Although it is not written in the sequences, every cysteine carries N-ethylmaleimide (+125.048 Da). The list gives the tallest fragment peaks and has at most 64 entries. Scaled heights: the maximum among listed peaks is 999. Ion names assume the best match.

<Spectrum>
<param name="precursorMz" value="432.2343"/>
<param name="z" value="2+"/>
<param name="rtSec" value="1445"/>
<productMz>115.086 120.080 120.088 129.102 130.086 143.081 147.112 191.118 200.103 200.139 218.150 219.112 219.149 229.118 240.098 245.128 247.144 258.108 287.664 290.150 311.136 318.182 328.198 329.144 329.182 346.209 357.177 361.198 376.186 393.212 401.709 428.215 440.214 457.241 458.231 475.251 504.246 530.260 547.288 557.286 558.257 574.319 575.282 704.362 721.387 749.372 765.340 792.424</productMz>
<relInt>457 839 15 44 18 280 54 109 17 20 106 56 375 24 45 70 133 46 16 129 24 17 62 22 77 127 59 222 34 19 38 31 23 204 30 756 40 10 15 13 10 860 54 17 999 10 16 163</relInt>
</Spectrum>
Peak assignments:
y1+: 147.112
y2+: 218.150
y3+: 346.209
y4+: 475.251
y5+: 574.319
y5++: 287.664
y6+: 721.387
y6++: 361.198
y7+: 792.424
b2+: 143.081
b3+: 290.150
y1-H2O+: 129.102
y1-NH3+: 130.086
y2-H2O+: 200.139
y3-H2O+: 328.198
y3-NH3+: 329.182
y4-H2O+: 457.241
y6-NH3+: 704.362
a2+: 115.086
internal AF-CO: 191.118
internal QA: 200.103
internal AF: 219.112
internal FV-CO: 219.149
internal VE: 229.118
internal EQ-H2O: 240.098
internal FV: 247.144
internal EQ: 258.108
internal EQA-H2O: 311.136
internal AFV: 318.182
internal EQA: 329.144
internal VEQ: 357.177
internal FVE: 376.186
internal VEQA: 428.215
internal FVEQ: 504.246
F immonium: 120.080
Best candidate: AAFVEQAK
Certainty: firm
Molecular formula: C39H62N10O12; Calculated mass: 862.4549 Da; Mass error: -0.9 ppm; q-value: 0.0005

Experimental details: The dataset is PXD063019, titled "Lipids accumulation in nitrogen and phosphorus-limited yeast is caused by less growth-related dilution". The study covers Yarrowia lipolytica and Rhodotorula toruloides. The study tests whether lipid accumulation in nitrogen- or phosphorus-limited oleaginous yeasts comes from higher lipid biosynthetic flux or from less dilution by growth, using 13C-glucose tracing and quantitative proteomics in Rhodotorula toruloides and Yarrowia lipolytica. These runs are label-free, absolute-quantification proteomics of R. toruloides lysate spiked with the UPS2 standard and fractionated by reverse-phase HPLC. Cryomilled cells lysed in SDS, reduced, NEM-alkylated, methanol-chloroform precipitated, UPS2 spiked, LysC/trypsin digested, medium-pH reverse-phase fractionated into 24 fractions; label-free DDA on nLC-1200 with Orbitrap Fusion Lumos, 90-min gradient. Sample conditions: strain: IFO0880; material: cells; method: label-free data-dependent acquisition, Orbitrap Fusion Lumos. Digestion enzyme: trypsin. How were the ions fragmented? By HCD.